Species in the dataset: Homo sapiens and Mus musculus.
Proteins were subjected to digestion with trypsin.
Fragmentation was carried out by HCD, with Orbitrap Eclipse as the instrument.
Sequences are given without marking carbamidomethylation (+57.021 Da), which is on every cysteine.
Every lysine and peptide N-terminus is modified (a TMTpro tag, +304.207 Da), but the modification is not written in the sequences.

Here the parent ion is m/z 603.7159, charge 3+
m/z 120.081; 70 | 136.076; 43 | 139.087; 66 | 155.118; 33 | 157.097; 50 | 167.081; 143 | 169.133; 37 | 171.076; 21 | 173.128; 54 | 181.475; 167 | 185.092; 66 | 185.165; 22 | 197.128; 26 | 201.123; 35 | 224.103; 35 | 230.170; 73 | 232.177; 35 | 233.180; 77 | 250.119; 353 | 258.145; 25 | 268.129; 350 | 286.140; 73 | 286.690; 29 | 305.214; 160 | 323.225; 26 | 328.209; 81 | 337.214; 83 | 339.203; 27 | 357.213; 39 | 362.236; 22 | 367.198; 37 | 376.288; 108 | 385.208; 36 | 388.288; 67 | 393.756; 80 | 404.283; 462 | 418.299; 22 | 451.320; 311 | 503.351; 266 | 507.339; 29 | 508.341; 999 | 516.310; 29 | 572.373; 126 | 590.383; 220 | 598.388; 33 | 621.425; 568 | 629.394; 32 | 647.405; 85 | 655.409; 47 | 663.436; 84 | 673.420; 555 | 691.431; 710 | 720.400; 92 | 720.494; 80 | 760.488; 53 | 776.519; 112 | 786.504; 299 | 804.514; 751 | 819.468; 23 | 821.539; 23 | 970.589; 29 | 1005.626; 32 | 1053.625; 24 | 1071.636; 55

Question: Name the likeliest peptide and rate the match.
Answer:
* VVSTLPSTVLGK (prob. 99%)

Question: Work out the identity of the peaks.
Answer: y(2) = 508.341, b(5) = 804.514, b(4) = 691.431, y(3) = 621.425, b(4)-H2O = 673.420, b(1) = 404.283, int. PST-H2O = 268.129, y(1) = 451.320, b(5)-H2O = 786.504, b(2) = 503.351, b(3) = 590.383, cleaved tag = 305.214, int. PS-H2O = 167.081, b(3)-H2O = 572.373, a(5) = 776.519, a(1) = 376.288, a(4) = 663.436, y(4) = 720.494, int. PST = 286.140, int. PS = 185.092, b(8)-H2O = 1071.636, int. TV-CO = 173.128, int. PS-CO = 157.097, int. PSTV = 385.208, int. TV = 201.123, y(7) = 1005.626, b(7)-H2O = 970.589, y(5) = 821.539

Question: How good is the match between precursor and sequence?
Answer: The theoretical m/z is 603.7162, which gives an error of -0.5 ppm.

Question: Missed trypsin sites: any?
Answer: No missed cleavages.

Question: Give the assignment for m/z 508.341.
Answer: For m/z 508.341, the assignment is y(2): the last 2 residues (GK), charge 1+.